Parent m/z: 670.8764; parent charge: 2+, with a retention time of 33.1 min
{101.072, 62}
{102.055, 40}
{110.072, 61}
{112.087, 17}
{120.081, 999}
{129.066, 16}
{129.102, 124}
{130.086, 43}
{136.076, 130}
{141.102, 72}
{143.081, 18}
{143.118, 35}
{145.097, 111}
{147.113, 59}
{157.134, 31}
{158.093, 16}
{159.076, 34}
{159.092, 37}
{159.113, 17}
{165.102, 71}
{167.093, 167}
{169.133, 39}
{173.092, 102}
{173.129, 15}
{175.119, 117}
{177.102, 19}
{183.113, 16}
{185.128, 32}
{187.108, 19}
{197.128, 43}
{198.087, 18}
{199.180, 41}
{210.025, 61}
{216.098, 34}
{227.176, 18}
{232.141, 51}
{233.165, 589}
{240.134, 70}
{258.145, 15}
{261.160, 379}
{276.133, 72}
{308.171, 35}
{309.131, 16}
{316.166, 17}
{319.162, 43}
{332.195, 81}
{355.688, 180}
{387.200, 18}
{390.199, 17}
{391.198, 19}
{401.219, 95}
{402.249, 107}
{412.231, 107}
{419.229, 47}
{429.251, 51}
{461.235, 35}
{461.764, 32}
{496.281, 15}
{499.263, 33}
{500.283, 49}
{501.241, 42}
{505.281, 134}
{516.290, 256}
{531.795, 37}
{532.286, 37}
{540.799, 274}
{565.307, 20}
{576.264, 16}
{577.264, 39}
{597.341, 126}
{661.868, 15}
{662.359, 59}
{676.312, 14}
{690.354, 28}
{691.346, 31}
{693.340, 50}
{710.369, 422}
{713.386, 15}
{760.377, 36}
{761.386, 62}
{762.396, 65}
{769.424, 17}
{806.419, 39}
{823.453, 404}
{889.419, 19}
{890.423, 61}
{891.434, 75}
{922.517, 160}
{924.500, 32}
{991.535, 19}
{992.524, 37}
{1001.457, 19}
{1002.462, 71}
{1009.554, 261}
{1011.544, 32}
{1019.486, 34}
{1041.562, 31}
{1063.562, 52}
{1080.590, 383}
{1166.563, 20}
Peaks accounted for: 175.119 [y_1 +R] | 232.141 [y_2 +G] | 402.249 [y_4 +GL] | 516.290 [y_5 +N] | 710.369 [y_6 +H[Carbamidomethyl]] | 355.688 [y_6++] | 823.453 [y_7 +L] | 412.231 [y_7++] | 922.517 [y_8 +V] | 461.764 [y_8++] | 1009.554 [y_9 +S] | 505.281 [y_9++] | 1080.590 [y_10 +A] | 540.799 [y_10++] | 597.341 [y_11++ +L] | 261.160 [b_2 +FL] | 332.195 [b_3 +A] | 419.229 [b_4 +S] | 158.093 [y_1-NH3] | 499.263 [y_5-NH3] | 693.340 [y_6-NH3] | 991.535 [y_9-H2O] | 992.524 [y_9-NH3] | 1063.562 [y_10-NH3] | 531.795 [y_10-H2O++] | 532.286 [y_10-NH3++] | 401.219 [b_4-H2O] | 500.283 [b_5-H2O] | 233.165 [a_2] | 661.868 [p-H2O++] | 662.359 [p-NH3++] | 157.134 [int(LA-CO)] | 159.076 [int(AS)] | 159.113 [int(SV-CO)] | 185.128 [int(LA)] | 187.108 [int(SV)] | 240.134 [int(ASV-H2O)] | 258.145 [int(ASV)] | 308.171 [int(LH[Carbamidomethyl])] | 309.131 [int(H[Carbamidomethyl]N)] | 110.072 [immonium H] | 112.087 [immonium R-NH3] | 120.081 [immonium F]
Interpretation: FLASVLH[Carbamidomethyl]NGLGR
Assignment confidence: 90%
PTMs: carbamidomethylation on H7 | Elemental formula: C60H97N19O16 | Precursor mass error: +1.6 ppm | Explained intensity: 70% | Backbone bonds with an ion: 10 of 11 | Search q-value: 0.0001 | Protein match: Large ribosomal subunit protein mL43 (MRPL43, Q8N983) | Organism: Homo sapiens | Residues the ladder does not order: G9-L10

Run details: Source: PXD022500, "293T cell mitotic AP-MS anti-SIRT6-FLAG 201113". The sample was sourced from Homo sapiens. Experimental condition: strain: HEK293T; material: cells; treatment: paclitaxel (mitotic arrest); time: mitosis; medium: DMEM with 10% fetal bovine serum; extract: anti-FLAG immunoprecipitation, in-gel digest. Digestion was done with trypsin. Fragmentation: HCD; instrument: Q Exactive HF.